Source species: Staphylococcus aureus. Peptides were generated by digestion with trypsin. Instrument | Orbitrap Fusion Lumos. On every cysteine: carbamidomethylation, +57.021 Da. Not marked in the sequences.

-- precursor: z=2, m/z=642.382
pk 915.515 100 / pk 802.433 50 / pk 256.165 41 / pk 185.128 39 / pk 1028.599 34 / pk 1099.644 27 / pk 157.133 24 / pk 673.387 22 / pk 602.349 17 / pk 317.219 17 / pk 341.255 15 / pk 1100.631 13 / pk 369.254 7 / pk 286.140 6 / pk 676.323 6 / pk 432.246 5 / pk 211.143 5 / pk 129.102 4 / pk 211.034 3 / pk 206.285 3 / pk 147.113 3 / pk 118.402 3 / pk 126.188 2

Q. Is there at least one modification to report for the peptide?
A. No, nothing to report.

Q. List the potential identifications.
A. LAAILEAGLDGIK (confidence 99%)

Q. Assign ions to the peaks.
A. 915.515 y9, 802.433 y8, 256.165 b3, 185.128 b2, 1028.599 y10, 1099.644 y11, 157.133 a2, 673.387 y7, 602.349 y6, 317.219 y3, 341.255 a4, 369.254 b4, 286.140 int GLD, 432.246 y4, 129.102 y1-H2O, 147.113 y1

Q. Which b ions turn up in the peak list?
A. b2, b3 and b4.